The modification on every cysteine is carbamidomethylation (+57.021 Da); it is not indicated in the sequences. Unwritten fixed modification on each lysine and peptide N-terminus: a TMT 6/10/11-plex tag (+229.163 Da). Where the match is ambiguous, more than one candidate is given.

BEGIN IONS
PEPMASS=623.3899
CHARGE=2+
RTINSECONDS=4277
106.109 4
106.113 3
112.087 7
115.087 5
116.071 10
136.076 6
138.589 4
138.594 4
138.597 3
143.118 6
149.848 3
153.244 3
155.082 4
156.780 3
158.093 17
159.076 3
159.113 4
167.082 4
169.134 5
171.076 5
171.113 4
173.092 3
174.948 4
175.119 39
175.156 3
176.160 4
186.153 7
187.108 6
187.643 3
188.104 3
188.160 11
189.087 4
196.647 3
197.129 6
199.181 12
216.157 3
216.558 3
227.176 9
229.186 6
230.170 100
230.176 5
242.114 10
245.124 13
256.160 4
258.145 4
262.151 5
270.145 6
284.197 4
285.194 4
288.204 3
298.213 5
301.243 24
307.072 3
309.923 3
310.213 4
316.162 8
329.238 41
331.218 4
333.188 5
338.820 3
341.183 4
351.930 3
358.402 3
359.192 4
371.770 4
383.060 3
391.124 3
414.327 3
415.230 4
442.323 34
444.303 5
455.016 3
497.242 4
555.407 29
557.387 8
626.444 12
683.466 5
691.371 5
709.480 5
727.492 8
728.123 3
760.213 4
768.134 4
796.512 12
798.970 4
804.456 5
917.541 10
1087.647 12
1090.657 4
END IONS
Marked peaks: imm R-NH3 at 112.087; y1-NH3 at 158.093; y1 at 175.119; cleaved tag at 230.170; y2-NH3 at 245.124; internal SVA at 258.145; y2 at 262.151; internal LIA at 298.213; a1 at 301.243; y3-NH3 at 316.162; b1 at 329.238; y3 at 333.188; internal ATSV at 359.192; a2 at 414.327; y4-NH3 at 415.230; b2 at 442.323; b3 at 555.407; b4 at 626.444; y7 at 691.371; b5-H2O at 709.480; b5 at 727.492; b6-H2O at 796.512; y8 at 804.456; y9 at 917.541
Potential peptides:
1. VLIATSVASR | 99%
Mods: only the fixed ones
Formula: C52[13C]4H101N14[15N]O16
Calculated mass: 1244.7655 Da
Precursor mass error: -0.2 ppm
Matched intensity: 57%
Bonds covered: 8 of 9
Source protein: ATP-dependent RNA helicase vasa (vas, P09052)
Measured neutral mass: 1244.765 Da
Residues whose order the peaks leave open: S6-V7

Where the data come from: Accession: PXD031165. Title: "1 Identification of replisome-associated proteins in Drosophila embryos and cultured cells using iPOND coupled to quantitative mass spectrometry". The sample was sourced from Drosophila melanogaster. Sample conditions: material: whole embryos; time: 3-5 h after egg laying (post-MZT); extract: iPOND streptavidin pull-down of EdU-labelled nascent chromatin; multiplexed conditions: EdU pulse and thymidine chase replicates. enzyme=trypsin. Acquired with HCD fragmentation.